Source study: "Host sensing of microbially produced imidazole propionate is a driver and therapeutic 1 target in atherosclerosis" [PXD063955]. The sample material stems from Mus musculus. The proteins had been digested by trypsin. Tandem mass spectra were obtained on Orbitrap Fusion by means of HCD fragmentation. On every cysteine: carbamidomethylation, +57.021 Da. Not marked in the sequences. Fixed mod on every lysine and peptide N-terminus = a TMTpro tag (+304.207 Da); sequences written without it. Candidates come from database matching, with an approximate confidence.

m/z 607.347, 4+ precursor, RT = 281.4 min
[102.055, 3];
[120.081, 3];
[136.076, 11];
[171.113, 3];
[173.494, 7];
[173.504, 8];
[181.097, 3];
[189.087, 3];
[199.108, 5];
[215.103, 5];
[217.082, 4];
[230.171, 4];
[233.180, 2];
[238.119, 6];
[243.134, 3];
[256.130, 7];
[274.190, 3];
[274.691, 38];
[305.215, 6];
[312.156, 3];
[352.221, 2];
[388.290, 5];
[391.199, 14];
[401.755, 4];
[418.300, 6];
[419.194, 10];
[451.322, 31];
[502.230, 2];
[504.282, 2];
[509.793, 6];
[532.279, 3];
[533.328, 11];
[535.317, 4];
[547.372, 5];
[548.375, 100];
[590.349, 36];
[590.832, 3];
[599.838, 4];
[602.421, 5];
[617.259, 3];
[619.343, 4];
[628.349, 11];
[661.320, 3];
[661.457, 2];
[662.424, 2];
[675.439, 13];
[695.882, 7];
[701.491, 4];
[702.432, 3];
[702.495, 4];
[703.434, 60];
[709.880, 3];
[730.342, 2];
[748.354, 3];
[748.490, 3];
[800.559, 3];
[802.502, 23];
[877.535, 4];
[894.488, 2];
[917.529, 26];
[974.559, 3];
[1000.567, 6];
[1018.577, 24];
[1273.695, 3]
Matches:
1. LDGLVDTPTGYIESLPK (confidence 0.99)
Modifications: only the fixed ones
Chemical formula: C98[13C]14H182N20[15N]4O34
Matched intensity: 76%
Bonds covered: 13 of 16
Labelled peaks:
  451.322 y1
  548.375 y2
  274.691 y2(2+)
  661.457 y3
  748.490 y4
  877.535 y5
  418.300 b1
  533.328 b2
  590.349 b3
  703.434 b4
  802.502 b5
  917.529 b6
  1018.577 b7
  1273.695 b10
  1000.567 b7-H2O
  675.439 a4
  171.113 internal GL
  181.097 internal TP-H2O
  189.087 internal DT-CO
  199.108 internal TP
  215.103 internal VD
  217.082 internal DT
  238.119 internal PTG-H2O
  243.134 internal IE
  256.130 internal PTG
  419.194 internal PTGY
  532.279 internal PTGYI
  661.320 internal PTGYIE
  102.055 immonium E
  136.076 immonium Y
  305.215 cleaved tag